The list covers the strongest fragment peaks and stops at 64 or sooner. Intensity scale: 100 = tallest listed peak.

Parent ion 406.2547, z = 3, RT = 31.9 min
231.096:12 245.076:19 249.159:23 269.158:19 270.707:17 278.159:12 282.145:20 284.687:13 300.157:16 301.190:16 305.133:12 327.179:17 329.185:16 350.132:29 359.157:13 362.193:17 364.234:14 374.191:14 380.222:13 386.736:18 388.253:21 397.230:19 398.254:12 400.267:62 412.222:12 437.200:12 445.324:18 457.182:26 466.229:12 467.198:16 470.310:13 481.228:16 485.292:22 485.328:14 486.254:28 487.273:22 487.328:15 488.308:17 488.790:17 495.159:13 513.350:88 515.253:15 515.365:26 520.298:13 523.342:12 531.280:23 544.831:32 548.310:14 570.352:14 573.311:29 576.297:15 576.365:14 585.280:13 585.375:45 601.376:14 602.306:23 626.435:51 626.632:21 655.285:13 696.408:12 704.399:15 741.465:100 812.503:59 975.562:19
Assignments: 741.465 y6, 513.350 y4, 400.267 y3, 812.503 y7, 626.435 y5, 544.831 y9++, 573.311 b5-H2O, 350.132 internal YAD, 975.562 y8, 300.157 internal ADL, 704.399 b6
Assignment: KLYADLIKPR [almost certain]
Modified residues: none | Elemental formula: C57H97N15O14 | Precursor error: +6.8 ppm | Cleavages seen: 7 of 9 | Measured neutral mass: 1215.742 Da | Order not shown by the fragments: K8-R10

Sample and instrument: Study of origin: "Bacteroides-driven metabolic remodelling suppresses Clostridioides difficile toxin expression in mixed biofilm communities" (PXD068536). The biological source of the sample is Phocaeicola dorei CL02T00C15. The study asks how Bacteroides species change Clostridioides difficile toxin expression in mixed biofilms. Proteomics compares Phocaeicola (Bacteroides) dorei biofilms grown alone with biofilms co-cultured with C. difficile, three biological replicates each. Sample conditions: strain: CL02T00C15; medium: SAB+ broth. Digested with trypsin. These spectra were measured on timsTOF Pro.